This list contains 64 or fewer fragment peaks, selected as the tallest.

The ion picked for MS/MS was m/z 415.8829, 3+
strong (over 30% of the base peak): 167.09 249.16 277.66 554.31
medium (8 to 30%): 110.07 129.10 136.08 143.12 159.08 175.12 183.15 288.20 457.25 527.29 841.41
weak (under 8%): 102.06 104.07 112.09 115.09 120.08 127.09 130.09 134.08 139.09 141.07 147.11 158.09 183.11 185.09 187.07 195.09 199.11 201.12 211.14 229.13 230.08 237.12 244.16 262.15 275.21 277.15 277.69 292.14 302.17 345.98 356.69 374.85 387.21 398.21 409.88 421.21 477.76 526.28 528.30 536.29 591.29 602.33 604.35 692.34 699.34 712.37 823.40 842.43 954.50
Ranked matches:
1. H(+57.02)PLEGTHELR	55%
2. (+57.02)-HPLEGTHELR	35%
The fragments leave the site open.
Protein: Zinc finger CCCH domain-containing protein 7A (ZC3H7A, Q8IWR0) | Position in protein: 434-443 | Organism: Homo sapiens
Ions assigned (first sequence):
175.12,y1
288.20,y2
554.31,y4
277.66,y4 2+
712.37,y6
356.69,y6 2+
841.41,y7
421.21,y7 2+
954.50,y8
477.76,y8 2+
526.28,y9 2+
292.14,b2
591.29,b5
692.34,b6
158.09,y1-NH3
536.29,y4-H2O
823.40,y7-H2O
387.21,b3-H2O
167.09,a1
409.88,prec-H2O 3+
141.07,int. GT-H2O
159.08,int. GT
183.15,int. PL-CO
187.07,int. EG
211.14,int. PL
102.06,Imm-E
110.07,Imm-H
112.09,Imm-R-NH3

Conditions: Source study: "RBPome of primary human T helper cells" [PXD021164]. The sample was prepared from Homo sapiens. The sample: material: CD4+ T helper cells (TH0 culture); treatment: UV crosslinking; extract: oligo-dT RNA interactome capture eluate, RNase treated. The peptides come from proteins digested with trypsin. Acquisition: HCD on Q Exactive HF.